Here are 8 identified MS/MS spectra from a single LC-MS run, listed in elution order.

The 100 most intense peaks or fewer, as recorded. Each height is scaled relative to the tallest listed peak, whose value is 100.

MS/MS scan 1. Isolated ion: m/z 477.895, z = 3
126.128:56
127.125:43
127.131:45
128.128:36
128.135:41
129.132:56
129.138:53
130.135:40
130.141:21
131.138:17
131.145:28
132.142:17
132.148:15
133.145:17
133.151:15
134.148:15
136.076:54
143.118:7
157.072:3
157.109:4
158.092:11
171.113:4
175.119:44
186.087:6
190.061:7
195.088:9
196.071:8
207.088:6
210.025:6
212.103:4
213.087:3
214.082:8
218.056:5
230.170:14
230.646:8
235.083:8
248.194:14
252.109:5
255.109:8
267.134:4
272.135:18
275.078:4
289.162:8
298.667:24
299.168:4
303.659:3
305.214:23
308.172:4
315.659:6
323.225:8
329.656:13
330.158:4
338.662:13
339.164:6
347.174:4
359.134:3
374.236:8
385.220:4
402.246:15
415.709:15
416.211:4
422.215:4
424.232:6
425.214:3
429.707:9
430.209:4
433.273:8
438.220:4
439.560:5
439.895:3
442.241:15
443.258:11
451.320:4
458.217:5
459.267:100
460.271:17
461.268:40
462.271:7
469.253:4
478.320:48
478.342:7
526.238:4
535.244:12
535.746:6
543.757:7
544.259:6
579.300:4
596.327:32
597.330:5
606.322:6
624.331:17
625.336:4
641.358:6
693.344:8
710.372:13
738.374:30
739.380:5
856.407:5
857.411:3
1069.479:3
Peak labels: 175.12 (y1); 289.16 (y2); 402.25 (y3); 459.27 (y4); 596.33 (y5); 298.67 (y5^2); 710.37 (y6); 157.11 (y1-18); 158.09 (y1-17); 272.14 (y2-17); 385.22 (y3-17); 442.24 (y4-17); 579.30 (y5-17); 693.34 (y6-17); 347.17 (y6-17^2); 856.41 (y7-17); 461.27 (b2-98); 624.33 (b3-98); 738.37 (b4-98); 438.22 (b5-98^2); 143.12 (int GL-28); 171.11 (int GL); 195.09 (int HG); 252.11 (int NH); 308.17 (int HGL); 422.22 (int NHGL); 136.08 (immonium Y); 305.21 (whole tag); 126.13 (reporter); 127.13 (reporter); 127.13 (reporter); 128.13 (reporter); 128.14 (reporter); 129.13 (reporter); 129.14 (reporter); 130.14 (reporter); 130.14 (reporter); 131.14 (reporter); 131.15 (reporter); 132.14 (reporter); 132.15 (reporter); 133.15 (reporter); 133.15 (reporter); 134.15 (reporter); 299.17 (y5^2+i); 460.27 (y4+i); 462.27 (b2-98+i); 597.33 (y5+i); 625.34 (b3-98+i); 739.38 (b4-98+i); 857.41 (y7-17+i)
Rank 1: [+304.2071]-SS[+79.9663]YNHGLNR (0.85); [+304.2071]-S[+79.9663]SYNHGLNR (0.10)
Same sequence; the site is what is uncertain.
Backbone bonds with an ion: 6 of 8
Protein: Myc target protein 1 (Myct1, Q8R411)
Protein positions: 66-74
Residues the ladder does not order: S1-Y3

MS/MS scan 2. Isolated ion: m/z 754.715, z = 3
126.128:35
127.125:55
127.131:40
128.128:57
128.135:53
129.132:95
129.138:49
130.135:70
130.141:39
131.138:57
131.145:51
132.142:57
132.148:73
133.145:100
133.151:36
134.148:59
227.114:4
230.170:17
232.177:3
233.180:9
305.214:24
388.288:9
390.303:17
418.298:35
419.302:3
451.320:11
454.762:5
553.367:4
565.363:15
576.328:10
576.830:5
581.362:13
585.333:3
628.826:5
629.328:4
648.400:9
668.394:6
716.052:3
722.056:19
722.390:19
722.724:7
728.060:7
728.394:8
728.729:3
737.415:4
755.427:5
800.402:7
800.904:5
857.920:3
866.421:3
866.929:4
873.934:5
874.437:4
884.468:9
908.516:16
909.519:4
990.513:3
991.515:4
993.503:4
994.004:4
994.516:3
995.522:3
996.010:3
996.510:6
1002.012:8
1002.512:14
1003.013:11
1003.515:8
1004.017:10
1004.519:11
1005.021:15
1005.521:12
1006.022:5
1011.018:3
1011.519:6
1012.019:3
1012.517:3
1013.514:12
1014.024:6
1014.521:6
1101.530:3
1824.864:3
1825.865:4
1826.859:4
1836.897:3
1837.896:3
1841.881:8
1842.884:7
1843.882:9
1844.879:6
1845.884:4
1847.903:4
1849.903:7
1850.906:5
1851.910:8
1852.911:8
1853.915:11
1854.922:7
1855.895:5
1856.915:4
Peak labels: 451.32 (y1); 565.36 (y2); 418.30 (b1); 581.36 (b2); 668.39 (b3); 884.47 (b5); 1013.51 (b6); 628.83 (b8^2); 648.40 (y3-98); 908.52 (y5-98); 454.76 (y5-98^2); 576.33 (y7-98^2); 873.93 (y12-98^2); 737.42 (b4-18); 800.40 (b11-98^2); 390.30 (a1); 553.37 (a2); 722.06 (p-98^3); 305.21 (whole tag); 126.13 (reporter); 127.13 (reporter); 127.13 (reporter); 128.13 (reporter); 128.14 (reporter); 129.13 (reporter); 129.14 (reporter); 130.14 (reporter); 130.14 (reporter); 131.14 (reporter); 131.15 (reporter); 132.14 (reporter); 132.15 (reporter); 133.15 (reporter); 133.15 (reporter); 134.15 (reporter); 419.30 (b1+i); 576.83 (y7-98^2+i); 629.33 (b8^2+i); 722.39 (p-98^3+i); 722.72 (p-98^3+2i); 800.90 (b11-98^2+i); 874.44 (y12-98^2+i); 909.52 (y5-98+i); 1014.52 (b6+i)
Rank 1: [+304.2071]-LYSSEESRPYT[+79.9663]NK[+304.2071] (0.99)
Backbone bonds with an ion: 8 of 12
Protein: Cyclin-dependent kinase 13 (Cdk13, Q69ZA1)
Protein positions: 861-873
Residues the ladder does not order: S4-E5, S7-R8, P9-T11

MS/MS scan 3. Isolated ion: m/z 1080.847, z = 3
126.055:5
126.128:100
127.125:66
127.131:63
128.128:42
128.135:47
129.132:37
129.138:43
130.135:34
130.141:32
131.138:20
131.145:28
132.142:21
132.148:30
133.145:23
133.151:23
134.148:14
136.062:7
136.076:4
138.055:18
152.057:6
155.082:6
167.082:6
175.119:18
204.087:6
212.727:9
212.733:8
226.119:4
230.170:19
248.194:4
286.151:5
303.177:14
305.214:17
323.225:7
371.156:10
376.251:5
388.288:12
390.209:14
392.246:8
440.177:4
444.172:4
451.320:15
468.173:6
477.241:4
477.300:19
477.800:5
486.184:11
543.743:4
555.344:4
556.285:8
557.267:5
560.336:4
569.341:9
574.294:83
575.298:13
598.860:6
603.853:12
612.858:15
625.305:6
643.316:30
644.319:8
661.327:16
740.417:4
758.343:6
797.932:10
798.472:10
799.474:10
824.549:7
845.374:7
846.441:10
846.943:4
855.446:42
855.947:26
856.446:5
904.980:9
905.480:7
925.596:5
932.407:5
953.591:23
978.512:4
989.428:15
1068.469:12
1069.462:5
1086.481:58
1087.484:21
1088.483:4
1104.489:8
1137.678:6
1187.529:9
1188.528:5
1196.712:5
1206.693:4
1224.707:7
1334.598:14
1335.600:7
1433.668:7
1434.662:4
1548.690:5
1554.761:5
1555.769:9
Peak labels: 175.12 (y1); 303.18 (y2); 390.21 (y3); 477.24 (y4); 574.29 (y5); 392.25 (b1); 824.55 (b2); 953.59 (b3); 477.30 (b3^2); 1137.68 (b5); 569.34 (b5^2); 1224.71 (b6); 612.86 (b6^2); 740.42 (b9^2); 797.93 (b10^2); 855.45 (b11^2); 904.98 (b12^2); 978.51 (b13^2); 286.15 (y2-17); 556.29 (y5-18); 557.27 (y5-17); 643.32 (y6-98); 758.34 (y7-98); 845.37 (y8-98); 932.41 (y9-98); 989.43 (y10-98); 1086.48 (y11-98); 543.74 (y11-98^2); 1187.53 (y12-98); 1334.60 (y13-98); 1433.67 (y14-98); 1548.69 (y15-98); 560.34 (b5-18^2); 1206.69 (b6-18); 603.85 (b6-18^2); 846.44 (b11-18^2); 925.60 (a3); 1196.71 (a6); 155.08 (int PG); 371.16 (int PGTD); 444.17 (int PGSSD); 486.18 (int PGTDD); 305.21 (whole tag); 126.13 (reporter); 127.13 (reporter); 127.13 (reporter); 128.13 (reporter); 128.14 (reporter); 129.13 (reporter); 129.14 (reporter); 130.14 (reporter); 130.14 (reporter); 131.14 (reporter); 131.15 (reporter); 132.14 (reporter); 132.15 (reporter); 133.15 (reporter); 133.15 (reporter); 134.15 (reporter); 477.80 (b3^2+i); 575.30 (y5+i); 644.32 (y6-98+i); 846.94 (b11-18^2+i); 855.95 (b11^2+i); 856.45 (b11^2+2i); 905.48 (b12^2+i); 1087.48 (y11-98+i); 1088.48 (y11-98+2i); 1188.53 (y12-98+i); 1335.60 (y13-98+i); 1434.66 (y14-98+i)
Rank 1: [+304.2071]-SK[+304.2071]EPSSPGTDDVFTPGSSDS[+79.9663]PSSQR (0.90); [+304.2071]-SK[+304.2071]EPSSPGTDDVFTPGSS[+79.9663]DSPSSQR (0.05)
Same sequence; the site is what is uncertain.
Backbone bonds with an ion: 15 of 24
Protein: Sodium/hydrogen exchanger 1 (Slc9a1, Q61165)
Protein positions: 771-795
Residues the ladder does not order: P4-S5, P7-T9, T14-S20

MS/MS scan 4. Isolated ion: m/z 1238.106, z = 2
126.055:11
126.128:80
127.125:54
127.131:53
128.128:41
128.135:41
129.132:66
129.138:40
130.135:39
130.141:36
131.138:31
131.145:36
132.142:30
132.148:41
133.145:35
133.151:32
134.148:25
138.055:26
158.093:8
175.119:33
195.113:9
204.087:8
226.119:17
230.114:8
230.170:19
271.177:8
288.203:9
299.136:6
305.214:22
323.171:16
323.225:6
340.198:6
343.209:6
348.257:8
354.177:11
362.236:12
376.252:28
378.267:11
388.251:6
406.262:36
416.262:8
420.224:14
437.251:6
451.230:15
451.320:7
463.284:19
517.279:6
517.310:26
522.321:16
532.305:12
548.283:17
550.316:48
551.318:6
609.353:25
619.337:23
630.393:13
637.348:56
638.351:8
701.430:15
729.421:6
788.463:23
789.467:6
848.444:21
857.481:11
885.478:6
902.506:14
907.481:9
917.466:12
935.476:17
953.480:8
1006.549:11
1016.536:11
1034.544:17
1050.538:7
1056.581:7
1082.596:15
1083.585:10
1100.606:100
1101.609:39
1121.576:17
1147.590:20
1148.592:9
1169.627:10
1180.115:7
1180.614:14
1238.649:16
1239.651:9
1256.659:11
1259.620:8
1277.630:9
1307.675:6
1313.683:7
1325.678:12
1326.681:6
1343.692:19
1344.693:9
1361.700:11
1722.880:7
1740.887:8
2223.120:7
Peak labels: 175.12 (y1); 288.20 (y2); 416.26 (y3); 517.31 (y4); 630.39 (y5); 701.43 (y6); 788.46 (y7); 902.51 (y8); 1100.61 (y10); 406.26 (b1); 463.28 (b2); 550.32 (b3); 637.35 (b4); 848.44 (b6); 935.48 (b7); 1034.54 (b8); 1121.58 (b9); 158.09 (y1-17); 271.18 (y2-17); 885.48 (y8-17); 1082.60 (y10-18); 1083.59 (y10-17); 1169.63 (y11-98); 1256.66 (y12-98); 1343.69 (y13-98); 1740.89 (y17-98); 532.31 (b3-18); 619.34 (b4-18); 917.47 (b7-18); 1016.54 (b8-18); 1277.63 (b11-98); 378.27 (a1); 522.32 (a3); 609.35 (a4); 907.48 (a7); 1006.55 (a8); 230.11 (int TQ); 299.14 (int SPN); 305.21 (whole tag); 126.13 (reporter); 127.13 (reporter); 127.13 (reporter); 128.13 (reporter); 128.14 (reporter); 129.13 (reporter); 129.14 (reporter); 130.14 (reporter); 130.14 (reporter); 131.14 (reporter); 131.15 (reporter); 132.14 (reporter); 132.15 (reporter); 133.15 (reporter); 133.15 (reporter); 134.15 (reporter); 551.32 (b3+i); 638.35 (b4+i); 789.47 (y7+i); 1101.61 (y10+i); 1344.69 (y13-98+i)
Rank 1: [+304.2071]-TGSSPNSVSSS[+79.9663]PTNSAITQLR (0.90); [+304.2071]-TGSSPNSVSS[+79.9663]SPTNSAITQLR (0.10)
Same sequence; the site is what is uncertain.
Backbone bonds with an ion: 17 of 20
Protein: Zinc finger E-box-binding homeobox 2 (Zeb2, Q9R0G7)
Protein positions: 350-370
Residues the ladder does not order: P5-N6, S10-S11, P12-T13

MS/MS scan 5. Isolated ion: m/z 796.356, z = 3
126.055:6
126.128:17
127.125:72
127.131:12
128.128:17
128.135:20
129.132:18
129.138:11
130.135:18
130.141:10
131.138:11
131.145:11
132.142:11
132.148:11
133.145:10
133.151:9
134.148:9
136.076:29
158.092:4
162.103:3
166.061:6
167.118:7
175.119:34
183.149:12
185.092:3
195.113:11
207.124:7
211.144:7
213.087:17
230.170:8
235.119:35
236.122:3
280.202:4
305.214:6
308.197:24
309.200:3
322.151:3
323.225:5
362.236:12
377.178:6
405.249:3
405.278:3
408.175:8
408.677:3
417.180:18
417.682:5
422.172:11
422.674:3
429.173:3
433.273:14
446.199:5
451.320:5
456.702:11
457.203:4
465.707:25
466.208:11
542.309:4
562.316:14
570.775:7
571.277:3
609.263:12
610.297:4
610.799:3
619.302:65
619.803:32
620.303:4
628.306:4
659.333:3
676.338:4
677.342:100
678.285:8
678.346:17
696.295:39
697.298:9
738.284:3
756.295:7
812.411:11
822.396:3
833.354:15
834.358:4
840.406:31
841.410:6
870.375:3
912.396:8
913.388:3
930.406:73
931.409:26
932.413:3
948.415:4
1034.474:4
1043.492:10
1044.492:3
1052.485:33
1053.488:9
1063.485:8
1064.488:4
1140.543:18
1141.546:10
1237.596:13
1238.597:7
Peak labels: 175.12 (y1); 377.18 (y3); 362.24 (b1); 433.27 (b2); 562.32 (b3); 677.34 (b4); 840.41 (b5); 1052.49 (b7); 158.09 (y1-17); 446.20 (y4-98); 609.26 (y5-98); 696.30 (y6-98); 833.35 (y7-98); 417.18 (y7-98^2); 930.41 (y8-98); 465.71 (y8-98^2); 1043.49 (y9-98); 1140.54 (y10-98); 570.78 (y10-98^2); 1237.60 (y11-98); 619.30 (y11-98^2); 659.33 (b4-18); 822.40 (b5-18); 1034.47 (b7-18); 405.28 (a2); 812.41 (a5); 167.12 (int PP-28); 183.15 (int PL-28); 185.09 (int PD-28); 195.11 (int PP); 207.12 (int PH-28); 211.14 (int PL); 213.09 (int PD); 235.12 (int PH); 308.20 (int PPL); 322.15 (int PHS); 405.25 (int PPLP); 542.31 (int PPLPH); 136.08 (immonium Y); 305.21 (whole tag); 126.13 (reporter); 127.13 (reporter); 127.13 (reporter); 128.13 (reporter); 128.14 (reporter); 129.13 (reporter); 129.14 (reporter); 130.14 (reporter); 130.14 (reporter); 131.14 (reporter); 131.15 (reporter); 132.14 (reporter); 132.15 (reporter); 133.15 (reporter); 133.15 (reporter); 134.15 (reporter); 236.12 (int PH+i); 309.20 (int PPL+i); 417.68 (y7-98^2+i); 466.21 (y8-98^2+i); 571.28 (y10-98^2+i); 619.80 (y11-98^2+i); 620.30 (y11-98^2+2i); 678.35 (b4+i); 697.30 (y6-98+i); 834.36 (y7-98+i); 841.41 (b5+i); 931.41 (y8-98+i); 932.41 (y8-98+2i); 1044.49 (y9-98+i); 1053.49 (b7+i); 1141.55 (y10-98+i); 1238.60 (y11-98+i)
Rank 1: [+304.2071]-GAEDYPDPPLPHSYS[+79.9663]SDR (0.90); [+304.2071]-GAEDYPDPPLPHSYSS[+79.9663]DR (0.05)
Same sequence; the site is what is uncertain.
Backbone bonds with an ion: 8 of 17
Protein: Sorbin and SH3 domain-containing protein 2 (Sorbs2, Q3UTJ2)
Protein positions: 1083-1100
Residues the ladder does not order: P6-D7, P8-S15, S16-D17

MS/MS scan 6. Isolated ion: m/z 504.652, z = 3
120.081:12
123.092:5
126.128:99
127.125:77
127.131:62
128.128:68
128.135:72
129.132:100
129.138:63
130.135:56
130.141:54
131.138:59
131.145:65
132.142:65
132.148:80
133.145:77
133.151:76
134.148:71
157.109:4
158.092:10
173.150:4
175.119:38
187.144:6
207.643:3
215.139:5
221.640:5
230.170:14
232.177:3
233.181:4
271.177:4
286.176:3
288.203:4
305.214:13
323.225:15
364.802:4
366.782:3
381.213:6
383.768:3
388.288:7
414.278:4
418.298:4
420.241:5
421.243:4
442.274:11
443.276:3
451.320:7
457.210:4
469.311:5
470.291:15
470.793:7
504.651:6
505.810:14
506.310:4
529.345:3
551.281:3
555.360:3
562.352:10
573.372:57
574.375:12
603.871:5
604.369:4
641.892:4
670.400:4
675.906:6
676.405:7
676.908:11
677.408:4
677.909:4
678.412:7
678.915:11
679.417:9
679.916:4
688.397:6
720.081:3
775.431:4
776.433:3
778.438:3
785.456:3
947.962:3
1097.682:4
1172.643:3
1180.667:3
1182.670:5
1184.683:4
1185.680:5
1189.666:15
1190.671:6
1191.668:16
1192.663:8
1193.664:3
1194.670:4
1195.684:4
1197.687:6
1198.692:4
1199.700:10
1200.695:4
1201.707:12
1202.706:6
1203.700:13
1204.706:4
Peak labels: 175.12 (y1); 288.20 (y2); 573.37 (y5); 688.40 (y6); 775.43 (y7); 470.29 (b3^2); 562.35 (b5^2); 157.11 (y1-18); 158.09 (y1-17); 271.18 (y2-17); 555.36 (y5-18); 603.87 (b6-18^2); 504.65 (p^3); 286.18 (int ALT); 305.21 (whole tag); 126.13 (reporter); 127.13 (reporter); 127.13 (reporter); 128.13 (reporter); 128.14 (reporter); 129.13 (reporter); 129.14 (reporter); 130.14 (reporter); 130.14 (reporter); 131.14 (reporter); 131.15 (reporter); 132.14 (reporter); 132.15 (reporter); 133.15 (reporter); 133.15 (reporter); 134.15 (reporter); 470.79 (b3^2+i); 574.38 (y5+i); 604.37 (b6-18^2+i); 776.43 (y7+i)
Rank 1: [+304.2071]-K[+304.2071]SDALTLR (0.90)
Backbone bonds with an ion: 6 of 7
Protein: V-type proton ATPase subunit D (Atp6v1d, P57746)
Protein positions: 36-43
Residues the ladder does not order: A4-L5

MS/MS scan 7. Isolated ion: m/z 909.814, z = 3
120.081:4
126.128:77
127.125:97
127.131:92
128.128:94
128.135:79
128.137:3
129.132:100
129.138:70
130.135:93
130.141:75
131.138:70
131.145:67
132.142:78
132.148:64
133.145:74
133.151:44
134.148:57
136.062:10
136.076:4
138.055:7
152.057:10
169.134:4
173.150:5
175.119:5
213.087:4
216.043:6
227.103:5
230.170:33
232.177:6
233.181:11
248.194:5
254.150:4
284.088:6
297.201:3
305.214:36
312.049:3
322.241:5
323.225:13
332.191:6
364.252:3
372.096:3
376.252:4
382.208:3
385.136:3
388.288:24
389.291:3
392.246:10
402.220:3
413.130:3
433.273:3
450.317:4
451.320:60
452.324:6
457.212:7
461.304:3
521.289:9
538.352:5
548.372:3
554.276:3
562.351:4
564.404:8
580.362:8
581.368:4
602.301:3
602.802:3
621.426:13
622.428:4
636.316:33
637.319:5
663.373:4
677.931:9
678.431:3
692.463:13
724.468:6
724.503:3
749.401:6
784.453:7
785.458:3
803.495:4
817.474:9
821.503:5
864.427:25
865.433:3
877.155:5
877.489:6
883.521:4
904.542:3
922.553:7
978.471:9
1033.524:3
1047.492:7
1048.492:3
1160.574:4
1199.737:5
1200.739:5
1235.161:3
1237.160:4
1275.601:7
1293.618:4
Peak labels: 451.32 (y1); 564.40 (y2); 621.43 (y3); 692.46 (y4); 821.50 (y5); 922.55 (y6); 677.93 (y7^2); 392.25 (b1); 521.29 (b2); 636.32 (b3); 749.40 (b4); 864.43 (b5); 978.47 (b6); 803.50 (y5-18); 904.54 (y6-18); 883.52 (y11-98^2); 1047.49 (b7-98); 1160.57 (b8-98); 1275.60 (b9-98); 1033.52 (b14-98^2); 364.25 (a1); 877.16 (p-98^3); 305.21 (whole tag); 126.13 (reporter); 127.13 (reporter); 127.13 (reporter); 128.13 (reporter); 128.14 (reporter); 128.14 (reporter); 129.13 (reporter); 129.14 (reporter); 130.14 (reporter); 130.14 (reporter); 131.14 (reporter); 131.15 (reporter); 132.14 (reporter); 132.15 (reporter); 133.15 (reporter); 133.15 (reporter); 134.15 (reporter); 452.32 (y1+i); 622.43 (y3+i); 637.32 (b3+i); 678.43 (y7^2+i); 865.43 (b5+i); 877.49 (p-98^3+i); 1048.49 (b7-98+i)
Rank 1: [+304.2071]-SEDLDNS[+79.9663]IDK[+304.2071]TEAGIK[+304.2071] (0.99)
Backbone bonds with an ion: 13 of 15
Protein: Structural maintenance of chromosomes protein 3 (Smc3, Q9CW03)
Protein positions: 880-895
Residues the ladder does not order: S7-D9

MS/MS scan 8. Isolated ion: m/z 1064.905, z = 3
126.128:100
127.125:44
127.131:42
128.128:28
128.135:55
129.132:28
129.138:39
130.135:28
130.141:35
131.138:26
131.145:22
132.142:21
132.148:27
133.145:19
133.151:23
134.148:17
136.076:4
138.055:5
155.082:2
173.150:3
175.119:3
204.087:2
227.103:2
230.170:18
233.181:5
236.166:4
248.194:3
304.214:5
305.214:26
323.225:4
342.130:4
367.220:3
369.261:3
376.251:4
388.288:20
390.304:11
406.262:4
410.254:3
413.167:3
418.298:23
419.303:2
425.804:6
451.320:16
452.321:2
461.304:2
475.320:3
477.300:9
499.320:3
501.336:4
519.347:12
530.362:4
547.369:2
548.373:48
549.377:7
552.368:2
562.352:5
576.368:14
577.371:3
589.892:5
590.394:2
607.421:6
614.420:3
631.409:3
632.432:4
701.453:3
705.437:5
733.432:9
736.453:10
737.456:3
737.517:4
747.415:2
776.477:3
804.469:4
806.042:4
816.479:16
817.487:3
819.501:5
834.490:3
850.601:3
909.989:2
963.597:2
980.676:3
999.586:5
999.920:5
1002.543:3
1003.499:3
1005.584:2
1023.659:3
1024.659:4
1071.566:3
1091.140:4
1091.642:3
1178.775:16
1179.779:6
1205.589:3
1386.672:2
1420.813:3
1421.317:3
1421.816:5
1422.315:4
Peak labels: 451.32 (y1); 548.37 (y2); 980.68 (y3); 1178.78 (y5); 589.89 (y5^2); 806.04 (y6^2); 963.60 (y9^2); 418.30 (b1); 519.35 (b2); 632.43 (b3); 530.36 (y2-18); 1091.14 (y12-98^2); 501.34 (b2-18); 614.42 (b3-18); 701.45 (b4-98); 816.48 (b5-98); 1002.54 (b7-98); 390.30 (a1); 631.41 (int K[+304.2071]PT); 305.21 (whole tag); 126.13 (reporter); 127.13 (reporter); 127.13 (reporter); 128.13 (reporter); 128.14 (reporter); 129.13 (reporter); 129.14 (reporter); 130.14 (reporter); 130.14 (reporter); 131.14 (reporter); 131.15 (reporter); 132.14 (reporter); 132.15 (reporter); 133.15 (reporter); 133.15 (reporter); 134.15 (reporter); 419.30 (b1+i); 452.32 (y1+i); 549.38 (y2+i); 590.39 (y5^2+i); 817.49 (b5-98+i); 1091.64 (y12-98^2+i); 1179.78 (y5+i)
Rank 1: [+304.2071]-LTLS[+79.9663]DGES[+79.9663]GEEK[+304.2071]PTK[+304.2071]PK[+304.2071] (0.99)
Backbone bonds with an ion: 9 of 16
Protein: Transcriptional regulator ATRX (Atrx, Q61687)
Protein positions: 1332-1348
Residues the ladder does not order: S4-S8, G9-E11, P13-T14

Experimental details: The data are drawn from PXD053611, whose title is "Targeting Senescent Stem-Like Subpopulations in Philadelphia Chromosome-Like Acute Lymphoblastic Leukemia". The biological source of the sample is Mus musculus. The sample: run type: fraction series; material: leukemia cells from xenograft; health: CRLF2-rearranged Ph-like B-cell acute lymphoblastic leukemia; treatment: ruxolitinib in vivo; extract: TiO2 phosphopeptide enrichment; mixed channels: ruxolitinib 0, 3, 7, 28, 56 days in two xenograft models; fraction: 16. Digestion: trypsin. Acquired on Q Exactive HF with HCD.